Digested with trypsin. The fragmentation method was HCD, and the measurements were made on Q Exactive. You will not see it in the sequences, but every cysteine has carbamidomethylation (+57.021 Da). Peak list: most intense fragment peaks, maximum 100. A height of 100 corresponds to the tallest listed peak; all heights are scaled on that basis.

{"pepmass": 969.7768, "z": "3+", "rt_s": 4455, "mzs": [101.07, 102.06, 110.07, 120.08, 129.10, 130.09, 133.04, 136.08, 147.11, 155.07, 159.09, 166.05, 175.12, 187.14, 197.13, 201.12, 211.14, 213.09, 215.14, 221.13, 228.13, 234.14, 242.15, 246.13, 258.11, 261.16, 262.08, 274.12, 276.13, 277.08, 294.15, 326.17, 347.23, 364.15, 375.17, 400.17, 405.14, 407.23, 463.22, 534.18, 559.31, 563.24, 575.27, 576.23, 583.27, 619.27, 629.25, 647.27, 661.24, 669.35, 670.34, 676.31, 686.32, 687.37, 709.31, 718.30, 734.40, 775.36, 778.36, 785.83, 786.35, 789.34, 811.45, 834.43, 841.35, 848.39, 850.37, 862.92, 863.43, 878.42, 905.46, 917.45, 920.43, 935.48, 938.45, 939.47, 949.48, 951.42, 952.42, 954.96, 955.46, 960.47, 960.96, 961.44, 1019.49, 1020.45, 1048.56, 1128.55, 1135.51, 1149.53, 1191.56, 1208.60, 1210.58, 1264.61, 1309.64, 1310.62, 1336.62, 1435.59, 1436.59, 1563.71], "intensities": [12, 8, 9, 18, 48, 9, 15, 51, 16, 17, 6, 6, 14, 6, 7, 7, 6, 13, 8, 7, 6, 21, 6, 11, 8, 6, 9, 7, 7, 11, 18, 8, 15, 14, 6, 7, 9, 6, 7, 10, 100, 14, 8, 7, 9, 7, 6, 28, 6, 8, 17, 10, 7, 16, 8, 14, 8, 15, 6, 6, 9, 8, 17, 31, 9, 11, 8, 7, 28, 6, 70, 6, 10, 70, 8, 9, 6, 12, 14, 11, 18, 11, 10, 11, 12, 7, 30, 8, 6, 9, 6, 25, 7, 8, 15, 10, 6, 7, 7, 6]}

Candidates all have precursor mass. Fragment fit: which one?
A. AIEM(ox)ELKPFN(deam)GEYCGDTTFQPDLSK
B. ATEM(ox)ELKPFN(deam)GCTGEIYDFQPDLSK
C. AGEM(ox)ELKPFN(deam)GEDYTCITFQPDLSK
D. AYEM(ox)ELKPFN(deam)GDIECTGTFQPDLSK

The answer is C. How many b and y ions does each candidate match? 9 for A, 7 for B, 19 for C and 8 for D.

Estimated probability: 0.90
Matched peaks:
* 101.07 = a2+
* 102.06 = imm(E)
* 120.08 = imm(F)
* 129.10 = y1-H2O+
* 130.09 = y1-NH3+
* 133.04 = imm(C(cam))
* 136.08 = imm(Y)
* 147.11 = y1+
* 187.14 = int(IT-CO)
* 197.13 = int(IT-H2O)
* 201.12 = int(LS)
* 213.09 = int(PD)
* 215.14 = int(IT)
* 234.14 = y2+
* 246.13 = int(CI-CO)
* 258.11 = b3+
* 262.08 = int(TC)
* 274.12 = int(CI)
* 276.13 = int(FQ)
* 277.08 = int(EM(ox))
* 326.17 = int(PDL)
* 347.23 = y3+
* 375.17 = int(TCI)
* 405.14 = b4+
* 534.18 = b5+
* 559.31 = y5+
* 583.27 = b6-CH4SO+
* 619.27 = a6+
* 629.25 = b6-H2O+
* 647.27 = b6+
* 669.35 = y6-H2O+
* 670.34 = y6-NH3+
* 687.37 = y6+
* 718.30 = b13++
* 775.36 = b7+
* 834.43 = y7+
* 841.35 = b15-H2O++
* 850.37 = b15++
* 935.48 = y8+
* 1019.49 = b9+
* 1048.56 = y9+
* 1191.56 = y10-NH3+
* 1208.60 = y10+
* 1309.64 = y11+
* 1435.59 = b13+
* 1436.59 = b13+ 13C